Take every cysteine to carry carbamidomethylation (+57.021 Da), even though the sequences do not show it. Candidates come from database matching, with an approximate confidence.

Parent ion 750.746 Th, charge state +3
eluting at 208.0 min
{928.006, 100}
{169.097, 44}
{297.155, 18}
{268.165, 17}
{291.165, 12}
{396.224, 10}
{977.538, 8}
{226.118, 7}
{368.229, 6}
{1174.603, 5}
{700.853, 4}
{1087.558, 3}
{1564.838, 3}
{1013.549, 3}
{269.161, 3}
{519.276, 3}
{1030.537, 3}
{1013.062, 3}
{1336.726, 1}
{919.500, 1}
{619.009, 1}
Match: GAPAVPANFLRPIIQADLDSGK
Probability correct: 60%
Lower-ranked matches: none found
Matched peaks: 291.165: y3 | 519.276: y5 | 928.006: y17++ | 977.538: y18++ | 1013.062: y19++ | 226.118: b3 | 297.155: b4 | 396.224: b5 | 919.500: y17-NH3++ | 269.161: a4 | 368.229: a5 | 169.097: internal AP | 268.165: internal PAV

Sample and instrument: Species of origin: Pseudomonas putida KT2440. Recorded for this sample: strain: PaW85 (KT2440 isogenic); material: whole cells; genotype: wild type; medium: M9 glucose + casamino acids; time: mid-log phase. Proteins were cut into peptides with trypsin. The spectra were recorded on LTQ Orbitrap XL.